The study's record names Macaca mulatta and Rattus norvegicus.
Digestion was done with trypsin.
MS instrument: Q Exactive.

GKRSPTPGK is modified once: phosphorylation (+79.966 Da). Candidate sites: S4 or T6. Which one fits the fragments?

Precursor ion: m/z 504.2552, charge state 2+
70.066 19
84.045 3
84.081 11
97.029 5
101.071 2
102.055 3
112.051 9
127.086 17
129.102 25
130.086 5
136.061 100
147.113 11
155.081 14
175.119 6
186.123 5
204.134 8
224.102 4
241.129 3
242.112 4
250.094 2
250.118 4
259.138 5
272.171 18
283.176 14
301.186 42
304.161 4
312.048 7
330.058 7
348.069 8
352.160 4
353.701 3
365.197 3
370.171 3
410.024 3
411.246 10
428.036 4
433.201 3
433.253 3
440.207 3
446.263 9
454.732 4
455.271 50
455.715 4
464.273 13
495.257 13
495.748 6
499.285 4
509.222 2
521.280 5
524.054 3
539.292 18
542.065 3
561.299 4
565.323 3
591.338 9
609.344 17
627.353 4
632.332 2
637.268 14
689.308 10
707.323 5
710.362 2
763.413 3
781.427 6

The site is S4, and the peptide is written GKRS(ph)PTPGK. Take y5 at 499.285 and b4 at 509.222: this evidence fits S4 and not T6.

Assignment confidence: 98%
Labelled peaks:
ion	m/z
Imm-P	70.066
Imm-K-NH3	84.081
y1-H2O	129.102
y1-NH3	130.086
y1	147.113
b2	186.123
y2	204.134
y3-H2O	283.176
y3	301.186
b7-H3PO4^2	353.701
b4-H3PO4	411.246
precursor-H3PO4^2	455.271
y5	499.285
b4	509.222
b6-H3PO4	609.344
b6-H2O	689.308
b6	707.323
b8-H3PO4	763.413